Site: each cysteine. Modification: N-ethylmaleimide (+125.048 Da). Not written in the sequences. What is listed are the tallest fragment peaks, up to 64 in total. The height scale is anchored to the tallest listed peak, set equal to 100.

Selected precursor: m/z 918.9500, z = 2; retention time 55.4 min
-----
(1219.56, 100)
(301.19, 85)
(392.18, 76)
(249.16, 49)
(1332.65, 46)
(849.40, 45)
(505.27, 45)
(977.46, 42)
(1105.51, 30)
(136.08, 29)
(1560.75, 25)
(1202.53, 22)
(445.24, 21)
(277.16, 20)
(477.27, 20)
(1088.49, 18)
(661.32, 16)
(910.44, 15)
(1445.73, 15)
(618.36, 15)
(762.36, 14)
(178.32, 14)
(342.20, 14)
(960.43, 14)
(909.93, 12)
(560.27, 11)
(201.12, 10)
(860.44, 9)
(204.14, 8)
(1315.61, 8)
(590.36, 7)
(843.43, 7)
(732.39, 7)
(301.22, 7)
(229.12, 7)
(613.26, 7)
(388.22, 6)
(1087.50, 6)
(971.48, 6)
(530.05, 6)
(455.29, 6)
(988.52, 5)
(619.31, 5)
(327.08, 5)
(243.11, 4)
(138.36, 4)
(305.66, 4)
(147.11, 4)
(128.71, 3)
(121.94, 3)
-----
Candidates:
1) YIDLLNQQSTTN[Deamidated]GSPGK (confidence 0.99)
Modified residues: deamidation on N12 | Molecular formula: C78H125N21O30 | Theoretical neutral mass: 1835.8901 Da | Share of listed intensity explained: 92% | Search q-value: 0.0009 | Source protein: PHD-type domain-containing protein (FGENESH: predicted gene_7.287, A0A0K3CLF5) | Protein's organism: Rhodotorula toruloides | Precursor neutral mass: 1835.885 Da
Peak assignments: 1219.56 y12+, 301.19 y3+, 392.18 b3+, 249.16 a2+, 1332.65 y13+, 849.40 y9+, 505.27 b4+, 977.46 y10+, 1105.51 y11+, 136.08 immonium Y, 1560.75 y15+, 1202.53 y12-NH3+, 445.24 y5+, 277.16 b2+, 477.27 a4+, 1088.49 y11-NH3+, 661.32 y7+, 910.44 parent-NH3++, 1445.73 y14+, 618.36 b5+, 762.36 y8+, 342.20 int(IDL), 960.43 y10-NH3+, 560.27 y6+, 201.12 int(ID-CO), 204.14 y2+, 1315.61 y13-NH3+, 590.36 a5+, 843.43 b7-NH3+, 732.39 b6+, 229.12 int(ID), 388.22 y4+, 1087.50 y11-H2O+, 971.48 b8-NH3+, 455.29 int(IDLL), 988.52 b8+, 243.11 int(NQ), 147.11 y1+

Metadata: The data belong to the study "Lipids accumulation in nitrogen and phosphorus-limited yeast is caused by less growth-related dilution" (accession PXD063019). The study covers Yarrowia lipolytica and Rhodotorula toruloides. Sample conditions: strain: IFO0880; material: cells; method: label-free data-dependent acquisition, Orbitrap Fusion Lumos. The sample was digested using trypsin. The spectra were recorded with HCD fragmentation.